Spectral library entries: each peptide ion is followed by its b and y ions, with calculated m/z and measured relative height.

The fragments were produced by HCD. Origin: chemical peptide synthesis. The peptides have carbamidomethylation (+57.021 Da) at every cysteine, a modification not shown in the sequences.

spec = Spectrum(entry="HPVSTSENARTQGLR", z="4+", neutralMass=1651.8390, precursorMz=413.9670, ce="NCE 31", ions=[(175.119,269,"y(1)"),(235.119,248,"b(2)"),(334.187,115,"b(3)"),(345.224,105,"y(3)"),(365.720,22,"y(6)^2"),(401.238,316,"y(7)^2"),(421.219,96,"b(4)"),(458.260,999,"y(8)^2"),(522.267,92,"b(5)"),(522.781,475,"y(9)^2"),(566.297,339,"y(10)^2"),(574.331,85,"y(5)")])

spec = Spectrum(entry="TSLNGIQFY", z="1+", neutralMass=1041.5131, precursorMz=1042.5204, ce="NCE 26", ions=[(182.081,386,"y(1)"),(189.087,33,"b(2)"),(302.171,59,"b(3)"),(329.150,98,"y(2)"),(416.214,208,"b(4)"),(457.208,999,"y(3)"),(473.235,472,"b(5)"),(570.292,101,"y(4)"),(586.320,893,"b(6)"),(627.314,103,"y(5)"),(714.378,696,"b(7)"),(741.357,222,"y(6)"),(854.441,185,"y(7)"),(861.446,679,"b(8)"),(941.473,21,"y(8)")])

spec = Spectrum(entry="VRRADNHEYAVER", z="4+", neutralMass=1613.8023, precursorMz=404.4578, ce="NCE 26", ions=[(175.119,144,"y(1)"),(202.119,36,"y(3)^2"),(206.643,12,"b(3)^2"),(237.637,36,"y(4)^2"),(242.161,1,"b(4)^2"),(256.177,2,"b(2)"),(283.819,181,"b(7)^3"),(299.675,199,"b(5)^2"),(304.162,285,"y(2)"),(319.169,61,"y(5)^2"),(326.834,730,"b(8)^3"),(356.696,195,"b(6)^2"),(381.188,301,"b(9)^3"),(383.690,9,"y(6)^2"),(403.230,469,"y(3)"),(404.867,135,"b(10)^3"),(425.226,999,"b(7)^2"),(437.890,5,"b(11)^3"),(452.220,13,"y(7)^2"),(474.267,580,"y(4)"),(480.904,5,"b(12)^3"),(489.747,562,"b(8)^2"),(509.241,28,"y(8)^2"),(566.755,2,"y(9)^2"),(571.279,87,"b(9)^2"),(598.342,7,"b(5)"),(602.273,5,"y(10)^2"),(606.797,91,"b(10)^2"),(637.330,263,"y(5)"),(656.331,10,"b(11)^2"),(712.385,6,"b(6)"),(766.373,38,"y(6)")])

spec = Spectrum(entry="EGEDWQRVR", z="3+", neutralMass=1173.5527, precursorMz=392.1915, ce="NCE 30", ions=[(175.119,268,"y(1)"),(187.071,39,"b(2)"),(215.648,101,"y(3)^2"),(274.187,69,"y(2)"),(279.677,407,"y(4)^2"),(372.717,999,"y(5)^2"),(430.230,679,"y(6)^2"),(494.752,199,"y(7)^2"),(523.262,256,"y(8)^2")])